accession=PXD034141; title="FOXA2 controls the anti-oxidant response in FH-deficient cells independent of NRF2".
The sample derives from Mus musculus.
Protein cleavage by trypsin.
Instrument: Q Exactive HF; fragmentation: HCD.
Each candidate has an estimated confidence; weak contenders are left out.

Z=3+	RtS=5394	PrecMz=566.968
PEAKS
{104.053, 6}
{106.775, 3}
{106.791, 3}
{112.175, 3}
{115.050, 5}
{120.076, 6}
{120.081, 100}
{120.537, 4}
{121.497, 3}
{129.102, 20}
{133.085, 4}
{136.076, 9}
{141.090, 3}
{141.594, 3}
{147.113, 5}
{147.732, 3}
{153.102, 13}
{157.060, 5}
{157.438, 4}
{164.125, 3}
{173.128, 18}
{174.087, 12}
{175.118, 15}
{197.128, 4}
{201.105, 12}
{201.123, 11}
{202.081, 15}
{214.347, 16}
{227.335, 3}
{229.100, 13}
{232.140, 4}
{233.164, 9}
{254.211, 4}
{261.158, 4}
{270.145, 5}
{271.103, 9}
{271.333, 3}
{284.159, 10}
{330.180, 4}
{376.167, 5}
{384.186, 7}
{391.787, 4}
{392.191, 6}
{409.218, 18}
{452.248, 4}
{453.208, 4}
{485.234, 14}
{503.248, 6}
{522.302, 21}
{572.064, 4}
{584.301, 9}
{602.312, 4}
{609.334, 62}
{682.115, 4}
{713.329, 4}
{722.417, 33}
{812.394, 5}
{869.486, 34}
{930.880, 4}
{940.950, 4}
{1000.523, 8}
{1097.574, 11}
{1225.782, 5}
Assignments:
  175.118 y1
  409.218 y3
  522.302 y4
  609.334 y5
  722.417 y6
  869.486 y7
  1000.523 y8
  1097.574 y9
  202.081 b2
  503.248 b5
  602.312 b6
  392.191 y3-NH3
  271.103 b3-H2O
  384.186 b4-H2O
  485.234 b5-H2O
  584.301 b6-H2O
  812.394 b8-H2O
  174.087 a2
  173.128 SL-CO internal
  197.128 VP internal
  201.105 PM-CO internal
  201.123 SL internal
  229.100 PM internal
  233.164 FL-CO internal
  261.158 FL internal
  376.167 PMF internal
  104.053 imm M
  120.081 imm F
Putative peptide: NSSLTVPMFLSLFSR - 99%
Mods: none
Formula: C77H123N19O22S
Monoisotopic mass: 1697.8811 Da
Observed mass: 1697.882 Da
Stretches of unproven order: N1-S2, S3-T5, F13-S14